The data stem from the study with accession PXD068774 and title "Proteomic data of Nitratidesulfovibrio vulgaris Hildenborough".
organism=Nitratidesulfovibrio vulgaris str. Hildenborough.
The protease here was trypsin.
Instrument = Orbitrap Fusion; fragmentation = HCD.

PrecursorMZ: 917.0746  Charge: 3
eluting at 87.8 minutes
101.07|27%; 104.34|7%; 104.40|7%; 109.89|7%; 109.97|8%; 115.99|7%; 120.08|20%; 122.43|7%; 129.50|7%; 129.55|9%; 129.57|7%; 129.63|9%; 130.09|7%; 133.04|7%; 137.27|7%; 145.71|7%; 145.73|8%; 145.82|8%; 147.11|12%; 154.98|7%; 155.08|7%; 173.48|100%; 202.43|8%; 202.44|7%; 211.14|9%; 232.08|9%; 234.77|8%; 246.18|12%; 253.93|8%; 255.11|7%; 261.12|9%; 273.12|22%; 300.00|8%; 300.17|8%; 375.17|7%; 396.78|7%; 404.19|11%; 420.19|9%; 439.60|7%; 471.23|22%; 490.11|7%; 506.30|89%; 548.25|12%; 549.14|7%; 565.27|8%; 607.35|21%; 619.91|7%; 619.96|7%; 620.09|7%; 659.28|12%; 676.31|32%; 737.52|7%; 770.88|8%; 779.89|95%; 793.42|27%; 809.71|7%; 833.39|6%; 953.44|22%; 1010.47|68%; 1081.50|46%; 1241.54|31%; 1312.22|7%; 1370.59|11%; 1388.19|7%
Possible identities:
  GSQFQQPLMEFSGAC[Carbamidomethyl]AGC[Carbamidomethyl]GETPYVK (99%)
Theoretical neutral mass: 2748.1982 Da | Mass error: +1.4 ppm | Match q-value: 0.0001 | Species: Nitratidesulfovibrio vulgaris | Neutral mass: 2748.202 Da
Fragment matches:
506.30  y4
1010.47  y9
1081.50  y10
676.31  b6
1241.54  y11
793.42  y7
101.07  immonium Q
471.23  int(PLME)
273.12  b3
953.44  y8
607.35  y5
120.08  immonium F
548.25  b5
246.18  y2
659.28  b6-NH3
147.11  y1
404.19  int(QFQ)
232.08  int(AC[Carbamidomethyl])
420.19  b4
261.12  int(PY)
211.14  int(PL)
255.11  b3-H2O
133.04  immonium C(cam)
130.09  y1-NH3